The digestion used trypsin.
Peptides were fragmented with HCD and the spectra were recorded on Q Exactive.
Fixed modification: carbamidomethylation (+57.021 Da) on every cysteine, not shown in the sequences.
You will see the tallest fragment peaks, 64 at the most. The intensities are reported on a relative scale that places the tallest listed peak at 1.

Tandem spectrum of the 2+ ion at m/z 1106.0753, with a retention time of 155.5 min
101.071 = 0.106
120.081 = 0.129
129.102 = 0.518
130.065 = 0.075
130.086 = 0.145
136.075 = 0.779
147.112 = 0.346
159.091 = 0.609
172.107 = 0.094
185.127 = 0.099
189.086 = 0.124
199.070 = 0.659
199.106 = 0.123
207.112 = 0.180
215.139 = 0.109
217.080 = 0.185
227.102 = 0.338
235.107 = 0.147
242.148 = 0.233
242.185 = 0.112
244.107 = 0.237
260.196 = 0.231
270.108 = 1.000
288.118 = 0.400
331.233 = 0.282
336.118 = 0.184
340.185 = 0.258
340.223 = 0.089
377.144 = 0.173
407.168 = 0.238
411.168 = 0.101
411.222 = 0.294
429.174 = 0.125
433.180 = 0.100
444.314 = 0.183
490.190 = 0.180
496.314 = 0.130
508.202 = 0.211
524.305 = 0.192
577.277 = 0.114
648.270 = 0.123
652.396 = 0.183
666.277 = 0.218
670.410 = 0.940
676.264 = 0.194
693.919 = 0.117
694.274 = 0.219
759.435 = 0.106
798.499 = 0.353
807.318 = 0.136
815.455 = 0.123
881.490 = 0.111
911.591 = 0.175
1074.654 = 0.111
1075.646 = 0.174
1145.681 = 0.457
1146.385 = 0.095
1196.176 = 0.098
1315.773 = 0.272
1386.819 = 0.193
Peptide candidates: {"DTAYGWMAGIAYLKPEIALK": 0.99}
Modified residues: none
Calculated mass: 2210.1446 Da
Explained intensity: 83%
Observed mass: 2210.136 Da
Residues the ladder does not order: D1-T2, Y4-G5, G9-I10, P15-E16
Matched peaks: [(270.108, "b3-18"), (670.410, "y6"), (136.075, "Imm-Y"), (199.070, "b2-18"), (159.091, "Imm-W"), (129.102, "y1-18"), (1145.681, "y10"), (288.118, "b3"), (798.499, "y7"), (147.112, "y1"), (227.102, "int PE"), (411.222, "int PEIA"), (331.233, "y3"), (1315.773, "y12"), (340.185, "int PEI"), (407.168, "int YGW"), (244.107, "int GW"), (242.148, "int AGI"), (260.196, "y2"), (694.274, "b6"), (508.202, "b5"), (676.264, "b6-18"), (1386.819, "y13"), (524.305, "int PEIAL"), (217.080, "b2"), (444.314, "y4"), (652.396, "y6-18"), (207.112, "int AY-28"), (490.190, "b5-18"), (911.591, "y8"), (235.107, "int AY"), (130.086, "y1-17"), (807.318, "b7-18"), (189.086, "a2"), (199.106, "int PE-28"), (693.919, "y13^2"), (242.185, "y2-18"), (1074.654, "y9"), (759.435, "y14^2"), (433.180, "b4-18"), (185.127, "int IA")]